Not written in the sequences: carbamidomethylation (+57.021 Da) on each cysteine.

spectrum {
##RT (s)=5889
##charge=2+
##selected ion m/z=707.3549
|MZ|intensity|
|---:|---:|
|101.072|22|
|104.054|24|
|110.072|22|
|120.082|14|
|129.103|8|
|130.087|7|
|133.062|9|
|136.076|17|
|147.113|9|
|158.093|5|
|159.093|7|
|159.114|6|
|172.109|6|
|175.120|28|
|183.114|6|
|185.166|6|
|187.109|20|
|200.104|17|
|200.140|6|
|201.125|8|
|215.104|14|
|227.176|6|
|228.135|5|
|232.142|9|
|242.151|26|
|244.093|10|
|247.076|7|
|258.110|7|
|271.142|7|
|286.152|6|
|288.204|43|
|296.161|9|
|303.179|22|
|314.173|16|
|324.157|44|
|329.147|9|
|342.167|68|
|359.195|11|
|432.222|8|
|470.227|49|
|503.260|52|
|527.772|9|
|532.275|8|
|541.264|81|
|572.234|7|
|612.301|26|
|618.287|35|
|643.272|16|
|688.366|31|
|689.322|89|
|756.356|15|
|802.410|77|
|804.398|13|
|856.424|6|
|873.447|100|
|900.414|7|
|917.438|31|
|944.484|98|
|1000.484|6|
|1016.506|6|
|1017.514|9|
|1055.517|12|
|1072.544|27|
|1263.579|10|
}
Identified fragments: 175.120 y1 +R, 303.179 y2 +Q, 432.222 y3 +E, 503.260 y4 +A, 618.287 y5 +D, 689.322 y6 +A, 802.410 y7 +I, 873.447 y8 +A, 944.484 y9 +A, 1072.544 y10 +Q, 158.093 y1-NH3, 286.152 y2-NH3, 856.424 y8-NH3, 1055.517 y10-NH3, 527.772 y10-H2O++, 172.109 QA-CO internal, 200.104 QA internal, 200.140 NL-CO internal, 228.135 NL internal, 242.151 LQ internal, 258.110 EQ internal, 271.142 QAA internal, 329.147 AEQ internal, 101.072 imm. Q
Leading candidate: [Carbamyl]-ANLQAAIADAEQR
ID confidence: 90%
Lower-ranked matches: -
Modified residues: carbamylation on the N-terminus
Monoisotopic mass: 1412.7008 Da
Matched intensity: 49%
Bonds covered: 10 of 12
Measured neutral mass: 1412.695 Da
Stretches of unproven order: A1-L3

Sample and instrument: Biological source: Homo sapiens. MS/MS fragmentation: HCD.